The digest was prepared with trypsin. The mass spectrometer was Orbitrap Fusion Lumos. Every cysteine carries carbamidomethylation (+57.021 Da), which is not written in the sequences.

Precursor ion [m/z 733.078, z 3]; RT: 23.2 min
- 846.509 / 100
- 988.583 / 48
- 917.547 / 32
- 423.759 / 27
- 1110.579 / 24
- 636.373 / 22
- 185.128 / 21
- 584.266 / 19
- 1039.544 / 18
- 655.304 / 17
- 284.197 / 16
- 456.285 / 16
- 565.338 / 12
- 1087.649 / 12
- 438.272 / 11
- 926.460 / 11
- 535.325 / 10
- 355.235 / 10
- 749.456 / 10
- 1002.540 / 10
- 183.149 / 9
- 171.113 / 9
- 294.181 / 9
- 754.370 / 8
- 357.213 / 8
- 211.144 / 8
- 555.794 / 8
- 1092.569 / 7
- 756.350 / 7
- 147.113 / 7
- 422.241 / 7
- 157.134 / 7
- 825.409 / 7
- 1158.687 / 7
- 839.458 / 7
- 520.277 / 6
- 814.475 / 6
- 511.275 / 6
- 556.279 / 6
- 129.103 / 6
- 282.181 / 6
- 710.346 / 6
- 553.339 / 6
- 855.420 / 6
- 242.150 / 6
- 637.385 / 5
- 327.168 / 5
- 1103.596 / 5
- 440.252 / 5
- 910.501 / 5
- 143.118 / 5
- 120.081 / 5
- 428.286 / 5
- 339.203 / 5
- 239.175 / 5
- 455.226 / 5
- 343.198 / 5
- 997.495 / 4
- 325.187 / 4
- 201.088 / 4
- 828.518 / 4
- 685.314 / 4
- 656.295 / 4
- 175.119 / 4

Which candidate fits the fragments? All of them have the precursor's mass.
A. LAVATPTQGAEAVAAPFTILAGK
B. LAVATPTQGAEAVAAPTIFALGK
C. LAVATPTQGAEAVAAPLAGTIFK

Final answer: C, LAVATPTQGAEAVAAPLAGTIFK. Tally of matched b and y ions: 17 for A, 18 for B and 20 for C.

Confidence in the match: high
Fragment assignments: y1 (147.113), y2 (294.181), y5 (565.338), y6 (636.373), y7 (749.456), y8 (846.509), y8++ (423.759), y9 (917.547), y10 (988.583), y11 (1087.649), y12 (1158.687), b2 (185.128), b3 (284.197), b4 (355.235), b5 (456.285), b6 (553.339), b9 (839.458), b10 (910.501), b11 (1039.544), b12 (1110.579), y1-H2O (129.103), b5-H2O (438.272), b6-H2O (535.325), b12-H2O (1092.569), a2 (157.134), a5 (428.286), internal-AV-CO (143.118), internal-AV (171.113), internal-PL-CO (183.149), internal-AE (201.088), internal-PL (211.144), internal-AVA (242.150), internal-APL (282.181), internal-PTQ (327.168), internal-VAAP (339.203), internal-AVAT (343.198), internal-PLAGT (440.252), internal-PTQGA (455.226), internal-PTQGAE (584.266), imm. F (120.081)